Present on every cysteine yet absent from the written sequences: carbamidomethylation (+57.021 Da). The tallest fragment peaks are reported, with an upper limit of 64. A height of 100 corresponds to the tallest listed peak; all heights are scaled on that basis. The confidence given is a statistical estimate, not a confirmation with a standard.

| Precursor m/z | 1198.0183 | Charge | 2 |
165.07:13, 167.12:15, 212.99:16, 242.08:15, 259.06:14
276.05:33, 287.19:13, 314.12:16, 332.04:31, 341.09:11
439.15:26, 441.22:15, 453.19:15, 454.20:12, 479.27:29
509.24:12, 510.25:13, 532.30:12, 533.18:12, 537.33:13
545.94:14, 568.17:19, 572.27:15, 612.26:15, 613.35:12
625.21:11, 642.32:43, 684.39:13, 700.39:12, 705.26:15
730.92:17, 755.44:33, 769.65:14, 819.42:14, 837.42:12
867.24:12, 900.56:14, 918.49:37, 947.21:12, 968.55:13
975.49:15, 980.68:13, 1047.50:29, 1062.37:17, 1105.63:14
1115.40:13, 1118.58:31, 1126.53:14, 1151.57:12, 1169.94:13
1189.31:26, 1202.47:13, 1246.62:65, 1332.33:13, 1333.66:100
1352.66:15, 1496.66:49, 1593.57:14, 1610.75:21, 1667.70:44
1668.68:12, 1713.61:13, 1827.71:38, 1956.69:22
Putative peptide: FQYECGNYSGAAEYLYFFR[+10.0083]
Probability correct: 0.99
Molecular formula: C106[13C]6H145N21[15N]4O32S
Error: -2.9 ppm
Share of listed intensity explained: 57%
Protein match: Eukaryotic translation initiation factor 3 subunit E (EIF3E, P60228)
Position in protein: 137-155
Neutral mass: 2394.022 Da
Residues the ladder does not order: F1-Q2, G10-A11, F18-R19
Fragment annotation: [(332.04, "y2"), (479.27, "y3"), (642.32, "y4"), (755.44, "y5"), (918.49, "y6"), (1047.50, "y7"), (1118.58, "y8"), (1246.62, "y10"), (1333.66, "y11"), (1496.66, "y12"), (1610.75, "y13"), (1667.70, "y14"), (1827.71, "y15"), (1956.69, "y16"), (276.05, "b2"), (439.15, "b3"), (568.17, "b4"), (1062.37, "b8"), (167.12, "y1-H2O"), (314.12, "y2-H2O"), (625.21, "y4-NH3"), (259.06, "b2-NH3"), (1668.68, "y14 13C")]

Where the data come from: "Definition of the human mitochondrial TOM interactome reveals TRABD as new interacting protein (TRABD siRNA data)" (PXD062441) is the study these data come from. Species sampled: Homo sapiens. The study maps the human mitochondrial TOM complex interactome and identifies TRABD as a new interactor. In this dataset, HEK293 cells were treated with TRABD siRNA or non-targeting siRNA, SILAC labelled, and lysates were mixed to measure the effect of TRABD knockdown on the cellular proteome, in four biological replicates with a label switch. Experimental condition: strain: HEK293 Flp-In T-REx; material: whole cell lysate; medium: SILAC DMEM high glucose with 10% dialyzed FBS; time: 72 h after siRNA transfection; silac mix: TRABD siRNA versus non-targeting siRNA. For digestion, trypsin was used. Precursors were fragmented using HCD; instrument: Orbitrap Ascend. Low-resolution MS/MS; allow 0.5 m/z on fragment masses.